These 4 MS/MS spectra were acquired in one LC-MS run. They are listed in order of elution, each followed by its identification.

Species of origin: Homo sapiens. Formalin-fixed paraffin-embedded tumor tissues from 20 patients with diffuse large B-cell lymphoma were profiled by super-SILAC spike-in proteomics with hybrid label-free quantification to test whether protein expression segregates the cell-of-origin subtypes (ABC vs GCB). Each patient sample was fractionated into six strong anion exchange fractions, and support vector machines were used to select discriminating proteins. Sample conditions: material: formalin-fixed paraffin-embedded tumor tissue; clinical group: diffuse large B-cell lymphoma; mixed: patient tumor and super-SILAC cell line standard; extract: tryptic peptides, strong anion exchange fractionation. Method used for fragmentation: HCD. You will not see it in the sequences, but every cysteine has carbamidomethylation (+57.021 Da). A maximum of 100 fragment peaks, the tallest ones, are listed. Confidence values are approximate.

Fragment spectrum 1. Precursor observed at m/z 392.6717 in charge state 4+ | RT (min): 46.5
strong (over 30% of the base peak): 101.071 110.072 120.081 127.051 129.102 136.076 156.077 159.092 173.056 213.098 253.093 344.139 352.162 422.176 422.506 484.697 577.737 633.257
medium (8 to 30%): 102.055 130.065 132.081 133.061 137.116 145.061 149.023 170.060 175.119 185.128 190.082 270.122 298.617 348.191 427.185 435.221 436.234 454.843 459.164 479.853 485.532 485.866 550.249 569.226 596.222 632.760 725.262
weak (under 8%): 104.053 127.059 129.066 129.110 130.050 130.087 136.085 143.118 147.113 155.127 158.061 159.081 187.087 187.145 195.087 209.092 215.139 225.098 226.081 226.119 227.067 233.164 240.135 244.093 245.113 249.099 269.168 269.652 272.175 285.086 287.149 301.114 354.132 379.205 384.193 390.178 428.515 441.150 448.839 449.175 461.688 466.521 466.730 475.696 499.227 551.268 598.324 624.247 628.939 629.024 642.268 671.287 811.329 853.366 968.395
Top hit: IGDQWDKQ[Deamidated]HDMGH, probability 0.99
Mods: deamidation on Q8
Protein match: Fibronectin (FN1, P02751)
Measured neutral mass: 1566.658 Da
Residues whose order the peaks leave open: D3-Q4
Peak labels: 101.071 -> imm. Q, 104.053 -> imm. M, 110.072 -> imm. H, 143.118 -> a2, 156.077 -> y1, 159.092 -> imm. W, 195.087 -> y2-H2O, 213.098 -> y2, 298.617 -> y5^2, 301.114 -> GDQ internal, 344.139 -> y3, 354.132 -> y6-H2O^2, 427.185 -> y7^2, 441.150 -> y4-H2O, 459.164 -> y4, 466.521 -> y11^3, 475.696 -> y8-H2O^2, 484.697 -> y8^2, 485.532 -> y12^3, 485.866 -> y12^3 13C, 569.226 -> y9-NH3^2, 577.737 -> y9^2, 596.222 -> y5, 632.760 -> y10-H2O^2, 633.257 -> y10-NH3^2, 725.262 -> y6, 853.366 -> y7, 968.395 -> y8

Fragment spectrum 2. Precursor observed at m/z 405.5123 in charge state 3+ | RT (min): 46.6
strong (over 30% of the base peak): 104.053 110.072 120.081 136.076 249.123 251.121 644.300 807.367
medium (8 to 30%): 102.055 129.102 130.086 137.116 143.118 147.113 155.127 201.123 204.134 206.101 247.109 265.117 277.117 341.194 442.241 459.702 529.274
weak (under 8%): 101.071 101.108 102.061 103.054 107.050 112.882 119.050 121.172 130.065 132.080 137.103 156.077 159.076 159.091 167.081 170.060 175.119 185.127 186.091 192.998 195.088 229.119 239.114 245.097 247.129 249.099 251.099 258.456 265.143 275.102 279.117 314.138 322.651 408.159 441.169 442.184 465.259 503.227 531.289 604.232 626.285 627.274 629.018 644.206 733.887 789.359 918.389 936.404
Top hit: MFQ[Deamidated]YDSTHGK, probability 0.98
Mods: deamidation on Q3
Protein match: Glyceraldehyde-3-phosphate dehydrogenase (GAPDH, P04406)
Measured neutral mass: 1213.515 Da
Residues whose order the peaks leave open: M1-F2
Peak labels: 101.108 -> imm. K, 104.053 -> imm. M, 110.072 -> imm. H, 120.081 -> imm. F, 129.102 -> y1-H2O, 130.086 -> y1-NH3, 136.076 -> imm. Y, 147.113 -> y1, 195.088 -> HG internal, 204.134 -> y2, 239.114 -> TH internal, 249.123 -> FQ[Deamidated]-CO internal, 251.121 -> a2, 265.143 -> y5^2, 277.117 -> FQ[Deamidated] internal, 279.117 -> b2, 314.138 -> y6-NH3^2, 322.651 -> y6^2, 341.194 -> y3, 408.159 -> b3, 442.241 -> y4, 459.702 -> y8-H2O^2, 529.274 -> y5, 626.285 -> y6-H2O, 627.274 -> y6-NH3, 644.300 -> y6, 789.359 -> y7-H2O, 807.367 -> y7, 918.389 -> y8-H2O, 936.404 -> y8

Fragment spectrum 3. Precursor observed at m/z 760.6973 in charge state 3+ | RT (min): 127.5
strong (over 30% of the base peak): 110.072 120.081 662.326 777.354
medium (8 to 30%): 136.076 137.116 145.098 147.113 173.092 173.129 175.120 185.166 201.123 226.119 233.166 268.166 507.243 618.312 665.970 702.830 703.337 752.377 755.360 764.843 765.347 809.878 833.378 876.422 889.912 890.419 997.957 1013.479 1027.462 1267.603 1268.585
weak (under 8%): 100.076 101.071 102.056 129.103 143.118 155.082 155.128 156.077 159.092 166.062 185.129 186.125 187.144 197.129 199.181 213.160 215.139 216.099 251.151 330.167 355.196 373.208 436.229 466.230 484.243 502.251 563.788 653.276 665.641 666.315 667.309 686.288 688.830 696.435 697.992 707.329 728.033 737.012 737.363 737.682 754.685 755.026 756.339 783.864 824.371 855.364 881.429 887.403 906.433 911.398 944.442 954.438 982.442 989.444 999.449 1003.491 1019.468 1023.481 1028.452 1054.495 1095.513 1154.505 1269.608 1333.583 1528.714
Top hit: [Carbamyl]-QLSELHCDKLHVDPENFR, probability 0.99
Mods: carbamylation on the N-terminus
Protein match: Hemoglobin subunit delta (HBD, P02042)
Measured neutral mass: 2279.070 Da
Residues whose order the peaks leave open: Q1-E4, L5-H6, D8-K9, P14-E15, N16-F17
Peak labels: 101.071 -> imm. Q, 102.056 -> imm. E, 110.072 -> imm. H, 120.081 -> imm. F, 173.129 -> LS-CO internal, 175.120 -> y1, 201.123 -> LS internal, 251.151 -> LH internal, 330.167 -> LSE internal, 436.229 -> y3, 507.243 -> y8^2, 563.788 -> y9^2, 662.326 -> y5, 702.830 -> b11^2, 703.337 -> b11^2 13C, 752.377 -> b12^2, 754.685 -> precursor-H2O^3, 755.026 -> precursor-NH3^3, 765.347 -> y12^2, 777.354 -> y6, 809.878 -> b13^2, 876.422 -> y7, 881.429 -> y14-H2O^2, 890.419 -> y14^2, 911.398 -> b7, 1013.479 -> y8, 1154.505 -> b9, 1267.603 -> b10

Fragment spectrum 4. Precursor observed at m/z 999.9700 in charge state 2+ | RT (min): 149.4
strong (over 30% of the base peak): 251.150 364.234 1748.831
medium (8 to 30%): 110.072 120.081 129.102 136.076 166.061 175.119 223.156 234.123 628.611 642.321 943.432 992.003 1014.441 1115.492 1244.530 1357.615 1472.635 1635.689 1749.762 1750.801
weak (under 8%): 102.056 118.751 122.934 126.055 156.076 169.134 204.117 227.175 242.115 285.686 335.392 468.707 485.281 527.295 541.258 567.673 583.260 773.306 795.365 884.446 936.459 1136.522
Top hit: IHLYDLETGTCIYMNR, probability 0.90
Mods: only the fixed ones
Protein match: Clathrin heavy chain 1 (CLTC, Q00610)
Measured neutral mass: 1997.925 Da
Residues whose order the peaks leave open: G9-I12, Y13-N15
Peak labels: 102.056 -> imm. E, 110.072 -> imm. H, 136.076 -> imm. Y, 175.119 -> y1, 223.156 -> a2, 251.150 -> b2, 364.234 -> b3, 527.295 -> b4, 583.260 -> y4, 642.321 -> b5, 884.446 -> b7, 943.432 -> y15^2, 1014.441 -> y8, 1115.492 -> y9, 1244.530 -> y10, 1357.615 -> y11, 1472.635 -> y12, 1635.689 -> y13, 1748.831 -> y14